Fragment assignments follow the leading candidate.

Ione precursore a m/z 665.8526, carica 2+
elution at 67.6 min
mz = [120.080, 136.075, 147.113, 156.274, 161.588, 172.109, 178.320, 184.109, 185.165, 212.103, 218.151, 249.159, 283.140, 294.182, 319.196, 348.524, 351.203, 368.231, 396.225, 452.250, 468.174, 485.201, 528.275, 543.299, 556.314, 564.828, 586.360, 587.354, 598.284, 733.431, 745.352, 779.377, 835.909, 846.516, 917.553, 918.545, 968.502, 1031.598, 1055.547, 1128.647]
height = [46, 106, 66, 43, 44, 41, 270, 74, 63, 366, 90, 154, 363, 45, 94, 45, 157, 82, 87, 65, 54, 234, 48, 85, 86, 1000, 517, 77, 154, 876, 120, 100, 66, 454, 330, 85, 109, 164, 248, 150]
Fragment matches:
immonium F	120.080
y1	147.113
internal PN-28	184.109
internal PN	212.103
y2	218.151
internal PNA	283.140
y3	319.196
internal PNAL	396.225
b5-17	468.174
b5	485.201
internal PNALF	543.299
y11-17(2+)	556.314
y11(2+)	564.828
y6	586.360
b6	598.284
y7	733.431
b7	745.352
y8	846.516
y9	917.553
y10	1031.598
y11	1128.647
Match: SDPNALFGPLTAK (firm, 99%)
PTMs: none
Monoisotopic mass: 1329.6929 Da
Matched intensity: 75%
Cleavages seen: 9 of 12
Neutral mass: 1329.691 Da
Specificity: one end was not made by the enzyme
Residues the ladder does not order: S1-D2, G8-L10

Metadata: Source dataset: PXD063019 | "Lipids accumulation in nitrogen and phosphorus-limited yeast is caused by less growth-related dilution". The study's record names Yarrowia lipolytica and Rhodotorula toruloides. Conditions of this sample: strain: IFO0880; material: cells; method: label-free data-dependent acquisition, Orbitrap Fusion Lumos. enzyme=trypsin. Fragmentation by HCD.